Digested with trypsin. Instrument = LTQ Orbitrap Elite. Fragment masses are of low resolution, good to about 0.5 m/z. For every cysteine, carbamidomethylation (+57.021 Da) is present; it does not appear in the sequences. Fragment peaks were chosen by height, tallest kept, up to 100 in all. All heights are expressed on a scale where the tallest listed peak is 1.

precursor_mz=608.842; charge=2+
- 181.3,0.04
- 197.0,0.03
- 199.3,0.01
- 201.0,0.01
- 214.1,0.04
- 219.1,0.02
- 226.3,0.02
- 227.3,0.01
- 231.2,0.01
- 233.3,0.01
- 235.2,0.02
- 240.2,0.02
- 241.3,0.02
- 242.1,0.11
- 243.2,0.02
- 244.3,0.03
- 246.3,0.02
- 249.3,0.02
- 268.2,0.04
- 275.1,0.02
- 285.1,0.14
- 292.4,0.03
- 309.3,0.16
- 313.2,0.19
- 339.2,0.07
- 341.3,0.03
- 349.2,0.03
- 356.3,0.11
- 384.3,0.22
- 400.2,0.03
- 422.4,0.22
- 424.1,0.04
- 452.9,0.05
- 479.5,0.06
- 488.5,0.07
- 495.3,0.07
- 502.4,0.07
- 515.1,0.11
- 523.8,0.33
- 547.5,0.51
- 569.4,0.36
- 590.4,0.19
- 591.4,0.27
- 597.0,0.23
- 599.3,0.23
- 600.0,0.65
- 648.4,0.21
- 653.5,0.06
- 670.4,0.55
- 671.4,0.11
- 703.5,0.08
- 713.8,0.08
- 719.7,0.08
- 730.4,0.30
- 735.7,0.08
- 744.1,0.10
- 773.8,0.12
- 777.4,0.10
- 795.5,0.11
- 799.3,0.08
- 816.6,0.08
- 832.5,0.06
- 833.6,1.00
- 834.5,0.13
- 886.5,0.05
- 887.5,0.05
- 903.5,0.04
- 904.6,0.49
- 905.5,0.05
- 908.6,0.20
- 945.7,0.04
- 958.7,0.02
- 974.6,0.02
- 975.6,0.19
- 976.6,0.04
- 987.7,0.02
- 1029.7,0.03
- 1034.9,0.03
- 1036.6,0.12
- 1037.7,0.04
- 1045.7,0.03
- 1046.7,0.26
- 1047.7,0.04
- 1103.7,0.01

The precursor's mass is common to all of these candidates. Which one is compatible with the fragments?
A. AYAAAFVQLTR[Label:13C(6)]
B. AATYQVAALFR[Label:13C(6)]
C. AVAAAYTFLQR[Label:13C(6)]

Candidate C. Tally of matched b and y ions: 4 for A, 5 for B and 20 for C.

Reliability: high, 99%
Annotation: 181.3 [y1] | 242.1 [b3] | 309.3 [y2] | 313.2 [b4] | 356.3 [a5] | 384.3 [b5] | 422.4 [y3] | 452.9 [y7++] | 488.5 [y8++] | 523.8 [y9++] | 547.5 [b6] | 569.4 [y4] | 600.0 [p-H2O++] | 648.4 [b7] | 653.5 [y5-NH3] | 670.4 [y5] | 671.4 [y5 iso1] | 777.4 [b8-H2O] | 795.5 [b8] | 816.6 [y6-NH3] | 833.6 [y6] | 834.5 [y6 iso1] | 886.5 [y7-H2O] | 904.6 [y7] | 905.5 [y7 iso1] | 908.6 [b9] | 958.7 [y8-NH3] | 975.6 [y8] | 976.6 [y8 iso1] | 1029.7 [y9-NH3] | 1036.6 [b10] | 1037.7 [b10 iso1] | 1046.7 [y9] | 1047.7 [y9 iso1]